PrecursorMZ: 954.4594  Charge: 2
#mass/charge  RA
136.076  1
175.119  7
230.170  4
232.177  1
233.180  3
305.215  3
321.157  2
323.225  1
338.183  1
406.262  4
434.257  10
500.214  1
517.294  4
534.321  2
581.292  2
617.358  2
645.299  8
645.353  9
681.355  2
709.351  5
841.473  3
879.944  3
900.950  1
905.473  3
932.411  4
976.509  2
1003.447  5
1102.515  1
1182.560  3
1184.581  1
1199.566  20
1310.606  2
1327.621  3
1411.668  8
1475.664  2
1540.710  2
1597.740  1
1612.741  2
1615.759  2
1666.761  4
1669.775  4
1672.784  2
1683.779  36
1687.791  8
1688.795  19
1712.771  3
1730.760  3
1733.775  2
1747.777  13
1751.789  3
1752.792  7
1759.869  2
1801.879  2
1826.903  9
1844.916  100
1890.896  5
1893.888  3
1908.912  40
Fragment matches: -
Peptide matches: unknown
Measured neutral mass: 1906.904 Da

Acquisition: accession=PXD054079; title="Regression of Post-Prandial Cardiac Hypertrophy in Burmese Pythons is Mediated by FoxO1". The biological material was derived from Python bivittatus. Conditions of this sample: material: heart ventricle tissue; mixed: pooled feeding timepoints (TMT multiplex). Proteolysis was carried out with trypsin. Which instrument? Q Exactive HF-X. The peak lists were processed by MaxQuant, which moves fragments of known charge to their 1+ m/z.